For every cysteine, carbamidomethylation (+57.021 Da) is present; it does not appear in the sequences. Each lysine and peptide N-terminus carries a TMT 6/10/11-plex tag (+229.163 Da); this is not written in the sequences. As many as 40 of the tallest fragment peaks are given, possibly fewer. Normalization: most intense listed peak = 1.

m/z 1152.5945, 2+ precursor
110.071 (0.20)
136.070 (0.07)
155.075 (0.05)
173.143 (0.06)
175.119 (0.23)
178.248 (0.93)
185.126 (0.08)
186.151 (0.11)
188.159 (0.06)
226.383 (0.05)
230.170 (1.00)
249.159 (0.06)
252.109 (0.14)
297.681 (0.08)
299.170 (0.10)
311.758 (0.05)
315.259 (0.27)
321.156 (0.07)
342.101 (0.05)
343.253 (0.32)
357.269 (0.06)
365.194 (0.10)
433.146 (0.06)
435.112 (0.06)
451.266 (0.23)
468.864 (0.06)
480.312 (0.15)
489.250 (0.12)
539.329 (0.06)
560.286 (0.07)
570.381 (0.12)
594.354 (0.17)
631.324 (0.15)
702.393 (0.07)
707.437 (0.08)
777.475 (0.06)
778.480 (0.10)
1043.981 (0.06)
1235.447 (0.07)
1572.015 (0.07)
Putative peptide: IHNLALNCCTQLADLYR - probable, 90%
PTMs: only the fixed ones; Elemental formula: C96[13C]4H163N28[15N]O29S2; Precursor mass error: +1.2 ppm; Explained intensity: 52%; Backbone bonds with an ion: 7 of 16; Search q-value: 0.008; Protein match: Protein transport protein Sec24C (SEC24C, P53992); Precursor neutral mass: 2303.174 Da
Ions assigned:
110.071 (0.20) (immonium H)
136.070 (0.07) (?)
155.075 (0.05) (?)
173.143 (0.06) (?)
175.119 (0.23) (y1)
178.248 (0.93) (?)
185.126 (0.08) (?)
186.151 (0.11) (?)
188.159 (0.06) (?)
226.383 (0.05) (?)
230.170 (1.00) (whole tag)
249.159 (0.06) (?)
252.109 (0.14) (?)
297.681 (0.08) (?)
299.170 (0.10) (internal-NLA)
311.758 (0.05) (?)
315.259 (0.27) (a1)
321.156 (0.07) (y2-NH3)
342.101 (0.05) (?)
343.253 (0.32) (b1)
357.269 (0.06) (?)
365.194 (0.10) (internal-HNL)
433.146 (0.06) (?)
435.112 (0.06) (internal-NCC)
451.266 (0.23) (y3)
468.864 (0.06) (?)
480.312 (0.15) (b2)
489.250 (0.12) (?)
539.329 (0.06) (?)
560.286 (0.07) (?)
570.381 (0.12) (?)
594.354 (0.17) (b3)
631.324 (0.15) (?)
702.393 (0.07) (?)
707.437 (0.08) (b4)
777.475 (0.06) (?)
778.480 (0.10) (b5)
1043.981 (0.06) (?)
1235.447 (0.07) (?)
1572.015 (0.07) (?)

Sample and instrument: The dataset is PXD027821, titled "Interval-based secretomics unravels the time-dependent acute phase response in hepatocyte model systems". organism=Homo sapiens. Conditions of this sample: material: secretome (cell culture supernatant). The protease used was trypsin. Acquired on Q Exactive.